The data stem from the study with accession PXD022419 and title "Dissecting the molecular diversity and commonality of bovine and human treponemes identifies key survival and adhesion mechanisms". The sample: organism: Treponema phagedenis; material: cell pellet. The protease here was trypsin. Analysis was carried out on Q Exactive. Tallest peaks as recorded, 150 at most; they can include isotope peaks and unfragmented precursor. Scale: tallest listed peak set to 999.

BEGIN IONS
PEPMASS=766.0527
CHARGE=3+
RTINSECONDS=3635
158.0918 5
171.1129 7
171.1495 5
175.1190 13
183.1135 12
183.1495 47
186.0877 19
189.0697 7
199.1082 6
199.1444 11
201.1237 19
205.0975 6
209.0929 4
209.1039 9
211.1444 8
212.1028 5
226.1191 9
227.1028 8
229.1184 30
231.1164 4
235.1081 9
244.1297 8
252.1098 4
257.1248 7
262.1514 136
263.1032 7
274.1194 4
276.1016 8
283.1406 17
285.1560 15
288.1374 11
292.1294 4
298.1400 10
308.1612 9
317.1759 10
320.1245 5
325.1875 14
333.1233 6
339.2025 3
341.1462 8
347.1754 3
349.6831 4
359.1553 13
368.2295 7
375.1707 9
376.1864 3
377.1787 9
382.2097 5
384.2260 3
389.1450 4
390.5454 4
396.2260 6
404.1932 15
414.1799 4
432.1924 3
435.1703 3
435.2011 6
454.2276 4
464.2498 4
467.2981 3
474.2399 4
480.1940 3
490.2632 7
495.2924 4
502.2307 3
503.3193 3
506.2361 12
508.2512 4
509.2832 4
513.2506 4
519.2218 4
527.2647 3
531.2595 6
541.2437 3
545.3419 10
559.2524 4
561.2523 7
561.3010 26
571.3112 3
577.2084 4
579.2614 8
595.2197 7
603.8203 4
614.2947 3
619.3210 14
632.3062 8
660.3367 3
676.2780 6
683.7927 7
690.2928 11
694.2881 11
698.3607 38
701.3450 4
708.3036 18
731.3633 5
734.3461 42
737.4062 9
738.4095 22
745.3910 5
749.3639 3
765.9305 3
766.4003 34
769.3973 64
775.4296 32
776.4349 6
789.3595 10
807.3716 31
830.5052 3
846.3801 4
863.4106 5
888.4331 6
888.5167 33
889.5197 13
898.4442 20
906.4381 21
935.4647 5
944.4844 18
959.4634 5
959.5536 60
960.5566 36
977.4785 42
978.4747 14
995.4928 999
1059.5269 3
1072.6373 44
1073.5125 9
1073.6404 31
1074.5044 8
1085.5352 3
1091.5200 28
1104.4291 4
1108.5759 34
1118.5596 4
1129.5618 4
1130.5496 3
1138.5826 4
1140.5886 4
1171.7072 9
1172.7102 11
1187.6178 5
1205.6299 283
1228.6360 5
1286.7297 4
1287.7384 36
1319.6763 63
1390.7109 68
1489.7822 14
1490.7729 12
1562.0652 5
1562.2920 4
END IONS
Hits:
* LDFGSGMVVANPIPEAHAIDSR 0.99
Chemical formula: C100H158N28O32S; Theoretical neutral mass: 2295.1318 Da; Cleavages seen: 17 of 21; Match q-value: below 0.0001; Protein match: Pseudouridine-5'-phosphate glycosidase (yeiN, A0A0B7GQT0)
Annotation:
y1-NH3+ 158.0918
internal VA 171.1129
internal VV-CO 171.1495
y1+ 175.1190
internal PI-CO 183.1495
internal AN 186.0877
internal GM 189.0697
internal PE-CO 199.1082
internal VV 199.1444
a2+ 201.1237
internal FG 205.0975
internal PE-H2O 209.0929
internal AH 209.1039
internal PI 211.1444
internal NP 212.1028
internal PE 227.1028
b2+ 229.1184
internal MV 231.1164
internal DF-CO 235.1081
y2+ 262.1514
internal DF 263.1032
internal FGS-H2O 274.1194
internal SGM 276.1016
internal ANP 283.1406
internal VAN 285.1560
internal GMV 288.1374
internal FGS 292.1294
internal PEA 298.1400
internal DFG 320.1245
internal NPI 325.1875
internal GSGM 333.1233
y6++ 349.6831
internal SGMV 375.1707
b3+ 376.1864
y3+ 377.1787
internal VANP 382.2097
internal VVAN 384.2260
internal ANPI 396.2260
internal PEAH 435.2011
y4+ 490.2632
b5-H2O+ 502.2307
internal PEAHA 506.2361
b6-H2O+ 559.2524
y5+ 561.3010
internal PEAHAI 619.3210
y12++ 660.3367
b7-H2O+ 690.2928
y6+ 698.3607
b7+ 708.3036
y14++ 745.3910
y7+ 769.3973
b8-H2O+ 789.3595
b8+ 807.3716
b9-H2O+ 888.4331
y8+ 898.4442
b9+ 906.4381
b10-H2O+ 959.4634
b10+ 977.4785
b10+ isotope 978.4747
y9+ 995.4928
b11-H2O+ 1073.5125
b11+ 1091.5200
y10+ 1108.5759
y11-H2O+ 1187.6178
y11+ 1205.6299
y12+ 1319.6763
y13+ 1390.7109
y14+ 1489.7822
y14+ isotope 1490.7729
Probably mixed in: DKDVLAITESIVAR (2+), giving b2+ 244.1297, b3+ 359.1553, y5+ 545.3419, b5+ 571.3112, y7+ 775.4296, y8+ 888.5167, y9+ 959.5536, y10+ 1072.6373, y11+ 1171.7072, y12+ 1286.7297